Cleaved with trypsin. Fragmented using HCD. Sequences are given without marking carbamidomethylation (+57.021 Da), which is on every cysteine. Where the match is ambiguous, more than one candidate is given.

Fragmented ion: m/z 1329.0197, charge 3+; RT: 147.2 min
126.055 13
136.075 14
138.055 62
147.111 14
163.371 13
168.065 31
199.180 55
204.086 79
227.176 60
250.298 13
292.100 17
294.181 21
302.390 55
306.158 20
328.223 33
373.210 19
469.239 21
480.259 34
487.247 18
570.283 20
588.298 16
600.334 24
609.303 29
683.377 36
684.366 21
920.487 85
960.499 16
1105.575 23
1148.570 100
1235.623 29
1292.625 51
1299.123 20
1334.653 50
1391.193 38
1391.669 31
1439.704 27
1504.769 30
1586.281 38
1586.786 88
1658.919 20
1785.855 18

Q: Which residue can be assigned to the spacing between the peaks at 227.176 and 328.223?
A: The gap equals 101.047 and corresponds to threonine (T), which has a residue mass of 101.048.

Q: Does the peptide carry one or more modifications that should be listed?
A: Negative.

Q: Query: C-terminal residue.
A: Lysine [K].

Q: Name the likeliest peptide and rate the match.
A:
- ILTSANTLYQVIANRPALLDCAFFGSPMPTIEWFK (confidence 99%)

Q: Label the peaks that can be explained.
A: y_1+ 147.111; y_2+ 294.181; y_3+ 480.259; y_4+ 609.303; y_7+ 920.487; y_9+ 1148.570; y_10+ 1235.623; y_11+ 1292.625; y_12+ 1439.704; y_13+ 1586.786; y_22++ 1299.123; y_23++ 1334.653; y_24++ 1391.193; y_26++ 1504.769; y_27++ 1586.281; y_31++ 1785.855; b_2+ 227.176; b_3+ 328.223; b_6+ 600.334; b_10+ 1105.575; b_15+ 1658.919; b_7-H2O+ 683.377; b_7-NH3+ 684.366; b_9-NH3+ 960.499; a_2+ 199.180; int. LTSA 373.210; imm Y 136.075